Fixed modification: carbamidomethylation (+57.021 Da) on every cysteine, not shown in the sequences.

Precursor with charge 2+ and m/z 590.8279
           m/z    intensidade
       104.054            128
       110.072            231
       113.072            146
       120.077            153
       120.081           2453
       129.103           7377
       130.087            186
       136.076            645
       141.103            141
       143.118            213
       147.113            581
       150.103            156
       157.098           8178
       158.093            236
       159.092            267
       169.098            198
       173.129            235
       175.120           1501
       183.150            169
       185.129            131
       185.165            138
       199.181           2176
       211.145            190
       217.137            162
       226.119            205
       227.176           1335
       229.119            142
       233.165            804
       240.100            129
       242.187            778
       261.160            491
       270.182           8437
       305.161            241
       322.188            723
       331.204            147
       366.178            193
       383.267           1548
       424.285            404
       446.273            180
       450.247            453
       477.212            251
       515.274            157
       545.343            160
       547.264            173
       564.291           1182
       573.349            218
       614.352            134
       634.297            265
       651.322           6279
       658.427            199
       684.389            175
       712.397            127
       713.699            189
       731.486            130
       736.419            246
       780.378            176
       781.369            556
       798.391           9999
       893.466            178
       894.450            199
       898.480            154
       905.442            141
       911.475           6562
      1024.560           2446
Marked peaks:
* 120.081 = immonium F
* 129.103 = a1
* 157.098 = b1
* 158.093 = y1-NH3
* 175.120 = y1
* 199.181 = int. IL-CO
* 227.176 = int. IL
* 233.165 = int. LF-CO
* 242.187 = a2
* 261.160 = int. LF
* 270.182 = b2
* 305.161 = y2-NH3
* 322.188 = y2
* 383.267 = b3
* 450.247 = y3
* 477.212 = int. FSNQ
* 547.264 = y4-NH3
* 564.291 = y4
* 634.297 = y5-NH3
* 651.322 = y5
* 780.378 = y6-H2O
* 781.369 = y6-NH3
* 798.391 = y6
* 893.466 = y7-H2O
* 894.450 = y7-NH3
* 911.475 = y7
* 1024.560 = y8
Shortlist:
1. [+43.0058]-IILFSNQFR (firm)
Matched intensity: 90%
Cleavages seen: 8 of 8
From protein: Calcium-binding protein 39-like (CAB39L, Q9H9S4)
Position in protein: 158-166
Protein's organism: Homo sapiens
Residues whose order the peaks leave open: none

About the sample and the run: The sample derives from Homo sapiens. Experimental condition: material: bladder tissue; method: LC-MS/MS, Q Exactive HF. Protease: trypsin. Fragmentation used: HCD.